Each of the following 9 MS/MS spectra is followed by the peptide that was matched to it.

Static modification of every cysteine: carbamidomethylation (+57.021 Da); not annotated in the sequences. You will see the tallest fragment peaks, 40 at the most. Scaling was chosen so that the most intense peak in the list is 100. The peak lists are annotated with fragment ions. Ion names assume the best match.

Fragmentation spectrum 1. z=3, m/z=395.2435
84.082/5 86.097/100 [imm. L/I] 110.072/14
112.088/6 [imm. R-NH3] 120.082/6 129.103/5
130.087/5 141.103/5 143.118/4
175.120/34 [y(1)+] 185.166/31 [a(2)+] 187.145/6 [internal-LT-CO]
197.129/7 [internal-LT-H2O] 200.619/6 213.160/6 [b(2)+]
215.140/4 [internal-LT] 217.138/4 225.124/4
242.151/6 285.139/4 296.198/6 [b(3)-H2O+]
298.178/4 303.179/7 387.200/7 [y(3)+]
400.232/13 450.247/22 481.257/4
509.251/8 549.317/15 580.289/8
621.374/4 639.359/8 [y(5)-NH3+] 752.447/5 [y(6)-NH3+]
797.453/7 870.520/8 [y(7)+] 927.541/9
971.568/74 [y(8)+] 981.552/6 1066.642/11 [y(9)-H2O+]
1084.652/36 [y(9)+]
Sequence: VLTTLLRPDR
P(correct): 98%
Chemical formula: C52H94N16O15 | Source protein: Daunorubicin/doxorubicin resistance ATP-binding protein DrrA (drrA5, A0ABY3YZU4) | Location: 49-58

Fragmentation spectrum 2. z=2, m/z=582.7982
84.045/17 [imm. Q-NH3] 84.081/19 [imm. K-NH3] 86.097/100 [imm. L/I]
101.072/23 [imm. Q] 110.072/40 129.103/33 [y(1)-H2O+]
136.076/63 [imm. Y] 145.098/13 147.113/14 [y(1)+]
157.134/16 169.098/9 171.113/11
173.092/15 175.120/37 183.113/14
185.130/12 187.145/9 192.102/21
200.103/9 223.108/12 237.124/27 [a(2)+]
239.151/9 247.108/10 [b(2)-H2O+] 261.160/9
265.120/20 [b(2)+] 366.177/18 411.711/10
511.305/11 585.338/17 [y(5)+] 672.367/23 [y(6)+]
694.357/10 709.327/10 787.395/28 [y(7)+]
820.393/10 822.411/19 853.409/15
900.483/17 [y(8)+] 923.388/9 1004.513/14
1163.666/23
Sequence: YTIDSPQNVK
P(correct): 99%
Chemical formula: C51H81N13O18 | Source protein: Multiple sugar-binding protein (msmE1, A0ABY3Z0C5) | Location: 223-232

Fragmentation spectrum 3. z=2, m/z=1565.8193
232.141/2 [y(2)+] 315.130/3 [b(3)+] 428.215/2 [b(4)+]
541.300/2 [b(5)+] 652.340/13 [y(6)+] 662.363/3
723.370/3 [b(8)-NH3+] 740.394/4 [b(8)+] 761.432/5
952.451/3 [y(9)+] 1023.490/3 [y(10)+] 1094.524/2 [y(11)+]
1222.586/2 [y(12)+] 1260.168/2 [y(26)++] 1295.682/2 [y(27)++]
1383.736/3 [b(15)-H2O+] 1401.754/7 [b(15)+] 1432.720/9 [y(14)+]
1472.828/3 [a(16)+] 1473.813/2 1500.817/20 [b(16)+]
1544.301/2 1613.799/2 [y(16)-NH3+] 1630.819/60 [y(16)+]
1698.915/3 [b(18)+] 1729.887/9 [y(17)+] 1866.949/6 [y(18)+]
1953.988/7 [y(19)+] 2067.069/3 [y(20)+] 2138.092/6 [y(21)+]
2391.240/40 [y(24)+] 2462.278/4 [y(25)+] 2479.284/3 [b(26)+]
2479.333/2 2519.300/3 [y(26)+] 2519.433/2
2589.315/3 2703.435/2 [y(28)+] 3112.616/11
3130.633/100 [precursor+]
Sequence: ANELLAGAPGVALSHVPTPLQAAGQDASYVGR
P(correct): 99%
Chemical formula: C137H220N40O44 | Source protein: Aspartate-semialdehyde dehydrogenase (asd2, A0ABY3Z7M0) | Location: 271-302

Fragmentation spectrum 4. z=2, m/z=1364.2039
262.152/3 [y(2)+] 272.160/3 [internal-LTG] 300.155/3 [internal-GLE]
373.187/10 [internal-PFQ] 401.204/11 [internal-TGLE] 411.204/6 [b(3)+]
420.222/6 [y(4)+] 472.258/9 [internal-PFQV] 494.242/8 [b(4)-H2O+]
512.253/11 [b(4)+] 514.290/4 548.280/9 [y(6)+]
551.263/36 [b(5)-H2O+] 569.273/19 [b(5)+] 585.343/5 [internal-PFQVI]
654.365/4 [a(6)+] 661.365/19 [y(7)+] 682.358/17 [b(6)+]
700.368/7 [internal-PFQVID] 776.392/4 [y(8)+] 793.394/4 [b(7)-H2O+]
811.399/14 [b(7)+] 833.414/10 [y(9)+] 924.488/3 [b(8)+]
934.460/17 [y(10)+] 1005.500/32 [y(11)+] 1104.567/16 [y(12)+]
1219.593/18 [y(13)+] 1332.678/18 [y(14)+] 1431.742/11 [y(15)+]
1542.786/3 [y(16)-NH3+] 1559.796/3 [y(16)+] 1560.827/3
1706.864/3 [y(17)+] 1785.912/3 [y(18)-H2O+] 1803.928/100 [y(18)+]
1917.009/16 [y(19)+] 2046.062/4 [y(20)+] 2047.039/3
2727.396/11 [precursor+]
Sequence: [Gln->pyro-Glu]-QWLTGLELPFQVIDVATGDLGASASR
P(correct): 99%
Chemical formula: C123H191N31O39 | Source protein: Serine--tRNA ligase (serS, A0ABY3Z2B6) | Location: 294-319

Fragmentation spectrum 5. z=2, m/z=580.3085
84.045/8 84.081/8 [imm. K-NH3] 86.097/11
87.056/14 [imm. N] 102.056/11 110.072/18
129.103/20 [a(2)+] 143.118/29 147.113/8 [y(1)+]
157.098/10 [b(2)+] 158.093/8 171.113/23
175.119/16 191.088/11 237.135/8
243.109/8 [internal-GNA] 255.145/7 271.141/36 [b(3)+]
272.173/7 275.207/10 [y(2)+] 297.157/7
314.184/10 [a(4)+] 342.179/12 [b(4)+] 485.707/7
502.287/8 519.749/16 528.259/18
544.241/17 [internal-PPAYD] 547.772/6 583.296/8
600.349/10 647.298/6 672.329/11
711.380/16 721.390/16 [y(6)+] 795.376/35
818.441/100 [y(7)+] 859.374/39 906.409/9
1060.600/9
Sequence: VGNAPPAYDKK
P(correct): 99%
Chemical formula: C52H82N14O16 | Source protein: LytR/CpsA/Psr regulator C-terminal domain-containing protein (SRIMR7_18390, A0ABY3Z1D5) | Location: 129-139

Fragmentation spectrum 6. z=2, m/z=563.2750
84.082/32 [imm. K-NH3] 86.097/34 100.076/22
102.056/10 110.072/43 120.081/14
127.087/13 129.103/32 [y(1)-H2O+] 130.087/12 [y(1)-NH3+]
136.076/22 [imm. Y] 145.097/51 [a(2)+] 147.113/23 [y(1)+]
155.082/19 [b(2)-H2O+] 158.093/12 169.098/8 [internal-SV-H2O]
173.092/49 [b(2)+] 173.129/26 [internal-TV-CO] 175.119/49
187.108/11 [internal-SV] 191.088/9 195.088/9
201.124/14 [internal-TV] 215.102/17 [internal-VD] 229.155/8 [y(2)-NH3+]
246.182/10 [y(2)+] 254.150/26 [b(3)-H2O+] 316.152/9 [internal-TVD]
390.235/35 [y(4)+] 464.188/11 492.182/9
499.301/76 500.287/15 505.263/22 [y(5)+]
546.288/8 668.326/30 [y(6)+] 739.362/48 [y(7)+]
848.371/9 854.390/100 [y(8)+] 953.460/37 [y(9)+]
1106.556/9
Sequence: ATVDAYDGSVK
P(correct): 99%
Chemical formula: C48H76N12O19 | Source protein: UPF0182 protein SRIMR7_13485 (SRIMR7_13485, A0ABY3YYN7) | Location: 616-626

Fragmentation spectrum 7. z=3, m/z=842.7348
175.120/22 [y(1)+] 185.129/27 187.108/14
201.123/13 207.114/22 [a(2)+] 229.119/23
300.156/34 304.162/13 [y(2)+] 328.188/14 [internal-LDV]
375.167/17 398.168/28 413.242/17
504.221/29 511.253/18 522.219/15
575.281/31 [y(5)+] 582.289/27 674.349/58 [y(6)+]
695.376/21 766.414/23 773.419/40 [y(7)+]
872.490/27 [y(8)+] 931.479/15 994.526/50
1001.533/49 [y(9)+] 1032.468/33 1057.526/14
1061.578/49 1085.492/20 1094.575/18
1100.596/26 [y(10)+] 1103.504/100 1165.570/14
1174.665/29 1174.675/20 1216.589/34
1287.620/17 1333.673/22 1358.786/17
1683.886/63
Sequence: SFTDDLDVDSLSMVEVVVAAEER
P(correct): 90%
Chemical formula: C107H172N26O42S | Source protein: Acyl carrier protein (acpP2, A0ABY3Z7A5) | Location: 32-54

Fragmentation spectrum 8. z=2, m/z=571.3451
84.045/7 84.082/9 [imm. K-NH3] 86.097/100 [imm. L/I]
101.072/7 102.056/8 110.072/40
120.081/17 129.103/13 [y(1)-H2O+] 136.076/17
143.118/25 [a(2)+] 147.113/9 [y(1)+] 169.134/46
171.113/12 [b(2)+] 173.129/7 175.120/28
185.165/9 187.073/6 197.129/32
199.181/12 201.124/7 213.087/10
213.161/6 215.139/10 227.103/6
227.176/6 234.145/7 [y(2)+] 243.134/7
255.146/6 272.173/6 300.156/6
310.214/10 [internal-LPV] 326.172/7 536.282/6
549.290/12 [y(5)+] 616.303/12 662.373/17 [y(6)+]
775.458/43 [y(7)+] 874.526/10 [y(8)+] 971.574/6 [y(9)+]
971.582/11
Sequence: GLPVLLTDVSK
P(correct): 99%
Chemical formula: C52H92N12O16 | Source protein: 3-hydroxybutyryl-CoA dehydrogenase (mmgB2, A0ABY3YYY7) | Location: 45-55

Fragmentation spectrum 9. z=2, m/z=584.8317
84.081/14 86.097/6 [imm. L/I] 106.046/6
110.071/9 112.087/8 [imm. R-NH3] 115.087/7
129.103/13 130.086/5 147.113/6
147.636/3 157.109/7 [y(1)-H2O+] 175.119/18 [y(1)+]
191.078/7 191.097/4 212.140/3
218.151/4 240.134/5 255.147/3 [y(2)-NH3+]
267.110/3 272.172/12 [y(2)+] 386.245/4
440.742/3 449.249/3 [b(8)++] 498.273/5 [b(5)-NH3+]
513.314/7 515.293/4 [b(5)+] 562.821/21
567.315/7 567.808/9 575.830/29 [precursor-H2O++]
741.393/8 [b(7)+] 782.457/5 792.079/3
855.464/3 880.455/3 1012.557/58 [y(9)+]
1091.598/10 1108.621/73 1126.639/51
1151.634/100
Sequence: RISGTPERPR
P(correct): 99%
Chemical formula: C48H85N19O15 | Source protein: Large ribosomal subunit protein uL18 (rplR, A0ABY3Z502) | Location: 28-37

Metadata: Source species: Streptomyces rimosus subsp. rimosus. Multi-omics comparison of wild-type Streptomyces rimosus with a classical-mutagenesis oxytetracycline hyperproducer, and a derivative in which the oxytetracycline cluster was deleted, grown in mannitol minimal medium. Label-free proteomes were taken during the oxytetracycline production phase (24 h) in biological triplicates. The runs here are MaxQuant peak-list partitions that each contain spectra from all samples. Protein digestion was performed with trypsin. The peptides were measured on Q Exactive HF. Charge deconvolution was applied to those fragments whose charge was readable.